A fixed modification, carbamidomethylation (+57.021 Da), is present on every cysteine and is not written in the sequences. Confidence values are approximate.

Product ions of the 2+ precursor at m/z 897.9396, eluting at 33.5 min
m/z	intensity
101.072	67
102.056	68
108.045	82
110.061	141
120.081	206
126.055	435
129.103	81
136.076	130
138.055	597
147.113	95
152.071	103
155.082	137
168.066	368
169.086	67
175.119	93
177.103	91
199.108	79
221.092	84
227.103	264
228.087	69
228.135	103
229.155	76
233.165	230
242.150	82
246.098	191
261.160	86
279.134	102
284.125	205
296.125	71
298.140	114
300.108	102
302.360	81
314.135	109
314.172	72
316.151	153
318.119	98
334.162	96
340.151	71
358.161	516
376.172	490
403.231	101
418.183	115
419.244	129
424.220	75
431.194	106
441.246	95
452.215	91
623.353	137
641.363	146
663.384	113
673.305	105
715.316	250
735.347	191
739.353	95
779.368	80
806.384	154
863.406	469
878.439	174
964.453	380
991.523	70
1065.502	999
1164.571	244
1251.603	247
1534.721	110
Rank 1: IFGPESVTTGASNDIMR (very strong)
Molecular formula: C76H123N21O27S
Precursor error: +1.6 ppm
Matched intensity: 41%
Cleavages seen: 11 of 16
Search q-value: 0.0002
Organism: Legionella pneumophila
Observed mass: 1793.865 Da
Residues whose order the peaks leave open: I1-F2, P4-E5, S12-D14, I15-M16
Peak labels: Imm-E at 102.056 | Imm-F at 120.081 | y1 at 175.119 | a2 at 233.165 | b2 at 261.160 | internal GPE at 284.125 | internal PES-H2O at 296.125 | internal ESV-H2O at 298.140 | internal PES at 314.135 | internal ESV at 316.151 | y3 at 419.244 | internal FGPE at 431.194 | y6 at 735.347 | y14++ at 739.353 | y7 at 806.384 | y8 at 863.406 | y9 at 964.453 | y10 at 1065.502 | y11 at 1164.571 | y12 at 1251.603 | y15 at 1534.721

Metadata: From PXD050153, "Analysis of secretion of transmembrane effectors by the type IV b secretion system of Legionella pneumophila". Origin (species): Legionella pneumophila. The digesting enzyme was trypsin. MS instrument: Q Exactive | fragmentation: HCD.